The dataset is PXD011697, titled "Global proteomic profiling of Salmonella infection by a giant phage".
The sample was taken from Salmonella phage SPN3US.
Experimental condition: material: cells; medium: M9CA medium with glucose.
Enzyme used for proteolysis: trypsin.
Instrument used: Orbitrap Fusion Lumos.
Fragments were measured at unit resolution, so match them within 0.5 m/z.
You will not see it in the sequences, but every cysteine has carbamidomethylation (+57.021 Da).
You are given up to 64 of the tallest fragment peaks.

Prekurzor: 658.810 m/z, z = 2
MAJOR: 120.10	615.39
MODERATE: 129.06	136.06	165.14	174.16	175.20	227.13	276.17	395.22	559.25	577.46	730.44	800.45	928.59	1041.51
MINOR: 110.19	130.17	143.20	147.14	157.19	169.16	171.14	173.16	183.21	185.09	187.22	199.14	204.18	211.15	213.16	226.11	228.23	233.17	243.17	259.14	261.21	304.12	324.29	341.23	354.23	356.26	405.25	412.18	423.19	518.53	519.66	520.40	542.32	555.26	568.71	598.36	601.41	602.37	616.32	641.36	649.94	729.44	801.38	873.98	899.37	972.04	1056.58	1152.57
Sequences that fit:
1) FQN[Ammonia-loss]DVDPIETR, medium
Neutral mass: 1315.605 Da
Ion assignments:
157.19,y1-H2O
175.20,y1
259.14,b2-NH3 or y2-NH3
276.17,y2 or b2
356.26,b3-NH3
405.25,y3
559.25,a5
598.36,y5-NH3
615.39,y5
616.32,y5 13C
649.94,p-H2O++
730.44,y6
1041.51,y9
1152.57,y10-NH3